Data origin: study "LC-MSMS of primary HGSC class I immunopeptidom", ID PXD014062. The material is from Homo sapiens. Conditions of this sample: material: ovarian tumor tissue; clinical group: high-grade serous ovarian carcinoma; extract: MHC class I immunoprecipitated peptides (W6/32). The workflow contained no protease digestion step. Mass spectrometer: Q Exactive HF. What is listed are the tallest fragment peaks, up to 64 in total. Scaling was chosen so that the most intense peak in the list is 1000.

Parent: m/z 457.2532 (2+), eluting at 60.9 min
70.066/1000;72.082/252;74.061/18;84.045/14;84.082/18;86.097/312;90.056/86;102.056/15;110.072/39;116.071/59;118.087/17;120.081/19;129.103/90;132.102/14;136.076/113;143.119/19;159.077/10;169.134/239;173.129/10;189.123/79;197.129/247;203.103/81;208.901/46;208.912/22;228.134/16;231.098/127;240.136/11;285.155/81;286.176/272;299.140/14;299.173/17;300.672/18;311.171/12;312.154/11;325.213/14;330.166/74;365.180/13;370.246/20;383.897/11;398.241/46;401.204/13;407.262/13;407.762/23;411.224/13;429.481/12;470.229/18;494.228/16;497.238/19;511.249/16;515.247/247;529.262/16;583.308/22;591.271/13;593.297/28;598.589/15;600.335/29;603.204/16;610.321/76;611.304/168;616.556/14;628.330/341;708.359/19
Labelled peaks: {"y1+": 90.056, "y2+": 189.123, "y3+": 286.176, "b2+": 231.098, "b3+": 330.166, "b4+": 401.204, "b5+": 515.247, "b6+": 628.330, "b3-H2O+": 312.154, "b5-H2O+": 497.238, "b6-H2O+": 610.321, "b6-NH3+": 611.304, "b7-NH3+": 708.359, "a1+": 74.061, "a2+": 203.103, "a6+": 600.335, "int PV-CO": 169.134, "int PV": 197.129, "int NI": 228.134, "int VAN": 285.155, "int ANI": 299.173, "int VANI": 398.241, "immonium P": 70.066, "immonium V": 72.082, "immonium E-H2O": 84.045, "immonium L/I": 86.097, "immonium E": 102.056}
Peptide candidates:
1. TEVANIPVA (confidence 99%)
Modifications: none; Formula: C40H68N10O14; Theoretical neutral mass: 912.4916 Da; Precursor error: +0.2 ppm; Explained intensity: 83%; Cleavages seen: 7 of 8; Taxon: Homo sapiens; Order not fixed by the main ion series: T1-E2